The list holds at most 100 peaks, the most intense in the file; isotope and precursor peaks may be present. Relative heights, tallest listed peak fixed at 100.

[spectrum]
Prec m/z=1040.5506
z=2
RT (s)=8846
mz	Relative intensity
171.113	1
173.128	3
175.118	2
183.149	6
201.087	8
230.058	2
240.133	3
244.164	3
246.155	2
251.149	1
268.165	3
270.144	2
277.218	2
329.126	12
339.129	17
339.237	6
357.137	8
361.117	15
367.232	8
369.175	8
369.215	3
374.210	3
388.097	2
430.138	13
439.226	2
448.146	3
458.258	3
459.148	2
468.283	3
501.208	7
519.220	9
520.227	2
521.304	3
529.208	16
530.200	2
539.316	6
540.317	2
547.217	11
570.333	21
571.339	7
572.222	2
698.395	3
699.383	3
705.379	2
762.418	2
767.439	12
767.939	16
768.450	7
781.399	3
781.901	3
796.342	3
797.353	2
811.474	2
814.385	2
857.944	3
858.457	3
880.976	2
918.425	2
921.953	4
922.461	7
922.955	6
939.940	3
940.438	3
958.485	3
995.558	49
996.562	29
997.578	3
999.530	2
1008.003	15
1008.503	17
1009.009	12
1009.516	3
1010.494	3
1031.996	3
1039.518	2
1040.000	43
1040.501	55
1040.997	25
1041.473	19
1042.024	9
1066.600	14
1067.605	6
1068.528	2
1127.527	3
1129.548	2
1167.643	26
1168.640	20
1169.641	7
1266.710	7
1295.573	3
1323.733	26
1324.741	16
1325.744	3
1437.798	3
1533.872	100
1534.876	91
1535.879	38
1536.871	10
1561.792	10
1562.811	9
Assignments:
y15	1533.872
y15 M+1	1534.876
y9	995.558
y15 M+2	1535.879
y9 M+1	996.562
y11	1167.643
y13	1323.733
y5	570.333
y11 M+1	1168.640
y13 M+1	1324.741
y15^2 M+1	767.939
b5-H2O	529.208
b3	361.117
y10	1066.600
b4-H2O	430.138
y15^2	767.439
b5	547.217
y15 M+3	1536.871
a5	519.220
b2	201.087
internal VPIG	367.232
y12	1266.710
y5 M+1	571.339
y11 M+2	1169.641
y10 M+1	1067.605
internal PIGVTA	539.316
y6	698.395
b4	448.146
internal PIGVT	468.283
internal PIG	268.165
internal VTAP	369.215
y3	374.210
y13 M+2	1325.744
a5 M+1	520.227
y1	175.118
y7	811.474
internal PIGVTA M+1	540.317
internal TAP	270.144
y2	246.155
internal IG	171.113
Suggested sequence: AEC[Carbamidomethyl]SVPIGVTAPSLQPVQAR
Est. probability: 99%
Formula: C89H150N26O29S | Theoretical neutral mass: 2079.0783 Da | Precursor error: +4.0 ppm | Explained intensity: 61% | Cleavages seen: 15 of 19 | Protein: Formin-binding protein 4 (FNBP4, Q8N3X1) | Order not fixed by the main ion series: A1-E2, P6-I7, P12-S13, P16-V17

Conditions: Sample source (organism): Homo sapiens. Experimental condition: strain: K562; treatment: none (nuclear proteome); extract: nuclear extract, FASP digest; method: label-free, UPS2 spike-in. Which fragmentation method? HCD.